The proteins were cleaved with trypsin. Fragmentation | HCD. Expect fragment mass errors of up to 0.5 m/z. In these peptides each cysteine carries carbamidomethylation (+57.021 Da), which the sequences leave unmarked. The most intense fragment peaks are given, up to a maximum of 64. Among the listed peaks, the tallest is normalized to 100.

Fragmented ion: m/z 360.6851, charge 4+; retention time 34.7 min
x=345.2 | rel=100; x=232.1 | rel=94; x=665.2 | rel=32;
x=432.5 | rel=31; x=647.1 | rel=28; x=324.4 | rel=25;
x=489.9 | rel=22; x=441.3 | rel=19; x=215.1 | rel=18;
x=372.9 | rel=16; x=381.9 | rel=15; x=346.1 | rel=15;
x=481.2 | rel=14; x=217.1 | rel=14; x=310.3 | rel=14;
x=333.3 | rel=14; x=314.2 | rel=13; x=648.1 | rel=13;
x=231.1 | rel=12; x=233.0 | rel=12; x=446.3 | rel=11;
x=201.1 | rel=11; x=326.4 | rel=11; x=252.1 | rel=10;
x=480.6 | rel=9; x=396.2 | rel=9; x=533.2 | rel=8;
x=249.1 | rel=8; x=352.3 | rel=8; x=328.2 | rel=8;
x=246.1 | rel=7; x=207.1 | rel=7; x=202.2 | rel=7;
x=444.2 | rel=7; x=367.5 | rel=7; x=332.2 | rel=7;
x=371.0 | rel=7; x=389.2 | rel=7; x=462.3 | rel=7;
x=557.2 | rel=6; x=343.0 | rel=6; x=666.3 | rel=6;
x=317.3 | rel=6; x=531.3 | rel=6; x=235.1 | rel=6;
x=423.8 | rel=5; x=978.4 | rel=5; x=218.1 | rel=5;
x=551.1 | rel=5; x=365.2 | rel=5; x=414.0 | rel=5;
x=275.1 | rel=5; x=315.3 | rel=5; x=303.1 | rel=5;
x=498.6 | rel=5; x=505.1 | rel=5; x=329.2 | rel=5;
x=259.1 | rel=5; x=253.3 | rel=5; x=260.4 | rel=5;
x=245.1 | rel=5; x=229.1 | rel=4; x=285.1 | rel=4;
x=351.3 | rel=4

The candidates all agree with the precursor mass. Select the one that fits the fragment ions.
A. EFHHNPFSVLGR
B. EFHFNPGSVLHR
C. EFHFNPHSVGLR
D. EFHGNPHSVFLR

A fits best. Matched b and y ions by option: 12 for A, 3 for B, 8 for C and 6 for D.

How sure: 99%
Matched peaks: y3 (345.2) | y2 (232.1) | b5 (665.2) | b8-H2O 2+ (489.9) | y2-NH3 (215.1) | b6-H2O 2+ (372.9) | b6 2+ (381.9) | b5 2+ (333.3) | b7-H2O 2+ (446.3) | b3-H2O (396.2) | b4-H2O (533.2) | a2 (249.1) | y3-NH3 (328.2) | y4 (444.2) | b5 isotope (666.3) | y5 (531.3) | b8-H2O (978.4) | b4 (551.1) | b3 (414.0) | b2-H2O (259.1)